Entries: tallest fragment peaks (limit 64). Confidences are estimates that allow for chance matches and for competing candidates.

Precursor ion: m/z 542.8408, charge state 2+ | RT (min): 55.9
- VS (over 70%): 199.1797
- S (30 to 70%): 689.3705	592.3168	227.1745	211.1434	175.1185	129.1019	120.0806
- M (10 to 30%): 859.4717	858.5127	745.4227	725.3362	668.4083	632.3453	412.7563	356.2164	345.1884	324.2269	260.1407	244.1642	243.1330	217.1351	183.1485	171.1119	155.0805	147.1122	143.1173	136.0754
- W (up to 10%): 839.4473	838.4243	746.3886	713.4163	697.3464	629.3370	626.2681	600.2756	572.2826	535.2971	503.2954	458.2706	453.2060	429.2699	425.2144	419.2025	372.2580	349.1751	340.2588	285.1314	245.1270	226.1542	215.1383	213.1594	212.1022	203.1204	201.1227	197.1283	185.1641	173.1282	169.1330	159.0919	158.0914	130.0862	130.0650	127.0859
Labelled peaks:
| m/z | ion |
|---|---|
| 147.1122 | y1+ +K |
| 244.1642 | y2+ +P |
| 372.2580 | y3+ +K |
| 503.2954 | y4+ +M |
| 632.3453 | y5+ +E |
| 745.4227 | y6+ +L |
| 858.5127 | y7+ +L |
| 227.1745 | b2+ +LL |
| 340.2588 | b3+ +L |
| 713.4163 | b6+ +LEM |
| 129.1019 | y1-H2O+ |
| 130.0862 | y1-NH3+ |
| 226.1542 | y2-H2O+ |
| 412.7563 | b7-NH3++ |
| 199.1797 | a2+ |
| 356.2164 | internal-LLE |
Likeliest peptide: LLLLEMKPK (99%)
Calculated mass: 1083.6726 Da; Mass error: -5.1 ppm; Share of listed intensity explained: 38%; Cleavages seen: 7 of 8; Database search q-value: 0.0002; Protein match: Transcriptional repressor CTCFL (Ctcfl, A2APF3); Protein positions: 198-206; Observed mass: 1083.667 Da; Order not shown by the fragments: none
Probably mixed in: LC(+57.02)SAHGVLVPGGFGVR, 3+, precursor 542.62. Ions: y1+ 175.1185, y5+ 535.2971, y6+ 592.3168, b6+ 626.2681, y7+ 689.3705, b7+ 725.3362, b8+ 838.4243

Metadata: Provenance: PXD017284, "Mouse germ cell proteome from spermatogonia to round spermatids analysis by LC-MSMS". The sample is from Mus musculus. Conditions of this sample: material: male germ cells; fraction: fraction 5. Proteins were digested with trypsin. Fragmentation was carried out by HCD, with Q Exactive HF as the instrument.